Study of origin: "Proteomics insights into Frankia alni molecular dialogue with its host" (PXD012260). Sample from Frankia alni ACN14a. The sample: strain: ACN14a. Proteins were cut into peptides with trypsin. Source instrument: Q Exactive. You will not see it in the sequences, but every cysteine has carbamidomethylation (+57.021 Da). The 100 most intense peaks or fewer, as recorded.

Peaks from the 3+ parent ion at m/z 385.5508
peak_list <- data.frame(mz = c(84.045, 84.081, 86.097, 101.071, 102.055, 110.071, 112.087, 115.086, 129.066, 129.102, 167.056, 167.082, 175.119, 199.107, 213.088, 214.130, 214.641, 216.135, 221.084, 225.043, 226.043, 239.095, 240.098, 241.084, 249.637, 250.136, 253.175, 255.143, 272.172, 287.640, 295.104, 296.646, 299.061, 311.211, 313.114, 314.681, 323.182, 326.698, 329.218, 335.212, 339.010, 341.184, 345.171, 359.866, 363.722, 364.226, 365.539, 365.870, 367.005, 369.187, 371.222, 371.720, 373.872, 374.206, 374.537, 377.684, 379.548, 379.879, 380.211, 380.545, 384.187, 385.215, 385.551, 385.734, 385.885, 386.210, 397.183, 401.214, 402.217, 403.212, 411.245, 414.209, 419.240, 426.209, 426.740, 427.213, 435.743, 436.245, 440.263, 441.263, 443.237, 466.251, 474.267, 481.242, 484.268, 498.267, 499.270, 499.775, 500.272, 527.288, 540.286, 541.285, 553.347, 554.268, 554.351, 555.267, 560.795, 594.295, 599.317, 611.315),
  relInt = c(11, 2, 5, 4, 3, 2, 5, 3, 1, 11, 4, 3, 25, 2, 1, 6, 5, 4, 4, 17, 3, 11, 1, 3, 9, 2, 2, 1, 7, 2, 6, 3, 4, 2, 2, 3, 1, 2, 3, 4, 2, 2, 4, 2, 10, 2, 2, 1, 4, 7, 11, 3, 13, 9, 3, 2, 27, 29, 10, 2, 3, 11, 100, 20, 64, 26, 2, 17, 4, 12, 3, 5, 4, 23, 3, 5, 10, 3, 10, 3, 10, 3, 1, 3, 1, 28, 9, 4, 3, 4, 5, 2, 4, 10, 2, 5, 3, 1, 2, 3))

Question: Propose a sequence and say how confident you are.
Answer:
1. QRELAERPR, 99%

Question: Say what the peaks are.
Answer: y1 at 175.119 | y2 at 272.172 | y3++ at 214.641 | y5++ at 314.681 | y6++ at 371.222 | y7++ at 435.743 | b3 at 414.209 | b4 at 527.288 | y2-NH3 at 255.143 | y3-NH3 at 411.245 | y4-NH3 at 540.286 | y7-H2O++ at 426.740 | b3-NH3 at 397.183 | a1 at 101.071 | p-H2O+++ at 379.548 | p-NH3+++ at 379.879 | p+++ at 385.551 | immonium E-H2O at 84.045 | immonium L/I at 86.097 | immonium E at 102.055 | immonium R-NH3 at 112.087 | y6++ M+1 at 371.720 | p-NH3+++ M+1 at 380.211 | p-NH3+++ M+2 at 380.545 | p+++ M+1 at 385.885 | y7++ M+1 at 436.245 | y4-NH3 M+1 at 541.285

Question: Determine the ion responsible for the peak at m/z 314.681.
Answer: The ion y5++ accounts for m/z 314.681: the last 5 residues (AERPR), charge 2+.

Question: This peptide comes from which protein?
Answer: Malate synthase G (aceB, Q0REJ5), residues 562 to 570.

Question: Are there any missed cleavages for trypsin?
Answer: 1; cleavage was missed after R2.

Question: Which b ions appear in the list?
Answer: b3 and b4.